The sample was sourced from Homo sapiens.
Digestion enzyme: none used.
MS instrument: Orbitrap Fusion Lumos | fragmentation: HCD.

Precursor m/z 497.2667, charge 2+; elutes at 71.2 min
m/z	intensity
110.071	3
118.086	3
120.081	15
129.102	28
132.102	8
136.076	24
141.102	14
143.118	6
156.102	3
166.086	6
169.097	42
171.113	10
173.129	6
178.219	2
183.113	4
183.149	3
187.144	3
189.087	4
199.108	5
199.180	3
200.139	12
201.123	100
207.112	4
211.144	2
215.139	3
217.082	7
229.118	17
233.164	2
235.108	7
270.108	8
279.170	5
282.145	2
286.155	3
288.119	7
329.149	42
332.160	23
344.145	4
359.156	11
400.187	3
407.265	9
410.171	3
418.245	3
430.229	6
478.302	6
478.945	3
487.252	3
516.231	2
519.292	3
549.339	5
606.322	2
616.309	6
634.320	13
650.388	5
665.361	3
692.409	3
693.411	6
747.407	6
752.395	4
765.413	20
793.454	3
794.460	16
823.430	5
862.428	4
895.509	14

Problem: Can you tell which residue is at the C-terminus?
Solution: L/I = leucine or isoleucine.

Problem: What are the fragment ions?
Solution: y1 132.102; y2 279.170; y3 407.265; y4 478.302; y5 549.339; y6 650.388; y7 765.413; b2 229.118; b3 344.145; b5 516.231; b8 862.428; y7-H2O 747.407; a2 201.123; internal DTA-H2O 270.108; internal DTA 288.119; internal DTAA 359.156; internal AAKF 418.245; F immonium 120.081

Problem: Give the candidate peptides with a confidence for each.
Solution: DIDTAAKFI [0.99]

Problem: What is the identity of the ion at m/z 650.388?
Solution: Ion y6 is the peak at m/z 650.388: the last 6 residues (TAAKFI), charge 1+.

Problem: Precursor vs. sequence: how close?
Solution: That is an error of +1.0 ppm, since the calculated m/z is 497.2662.

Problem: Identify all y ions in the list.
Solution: y1, y2, y3, y4, y5, y6 and y7.